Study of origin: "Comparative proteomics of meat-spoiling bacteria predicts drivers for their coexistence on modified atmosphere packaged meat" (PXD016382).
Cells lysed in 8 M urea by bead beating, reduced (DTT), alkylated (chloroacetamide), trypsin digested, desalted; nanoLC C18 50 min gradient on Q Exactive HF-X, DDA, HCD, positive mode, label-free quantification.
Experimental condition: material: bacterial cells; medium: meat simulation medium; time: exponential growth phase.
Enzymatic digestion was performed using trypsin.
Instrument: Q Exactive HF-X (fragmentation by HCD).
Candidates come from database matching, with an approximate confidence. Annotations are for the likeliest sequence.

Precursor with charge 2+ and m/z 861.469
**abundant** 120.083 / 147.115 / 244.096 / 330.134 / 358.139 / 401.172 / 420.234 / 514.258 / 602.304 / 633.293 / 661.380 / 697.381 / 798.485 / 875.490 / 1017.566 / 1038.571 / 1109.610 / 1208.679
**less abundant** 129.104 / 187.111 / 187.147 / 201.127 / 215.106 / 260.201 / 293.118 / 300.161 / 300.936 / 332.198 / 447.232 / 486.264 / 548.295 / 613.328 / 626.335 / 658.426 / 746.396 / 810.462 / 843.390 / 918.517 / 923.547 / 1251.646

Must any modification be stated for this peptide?
Yes, it is modified: deamidation on N8.

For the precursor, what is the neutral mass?
Neutral mass = 2 × (m/z − 1.00728) = 1720.923 Da.

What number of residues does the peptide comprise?
Number of residues: 16.

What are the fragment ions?
* 147.115 = y1
* 626.335 = y5
* 810.462 = y7
* 923.547 = y8
* 1038.571 = y9
* 1109.610 = y10
* 1208.679 = y11
* 215.106 = b2
* 330.134 = b3
* 401.172 = b4
* 514.258 = b5
* 613.328 = b6
* 129.104 = y1-H2O
* 187.111 = a2
* 486.264 = a5
* 244.096 = DQ internal
* 300.161 = DAL internal

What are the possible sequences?
DVDALVAN[Deamidated]LIAHDQVK
Probability correct: 0.99

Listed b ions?
b2, b3, b4, b5 and b6.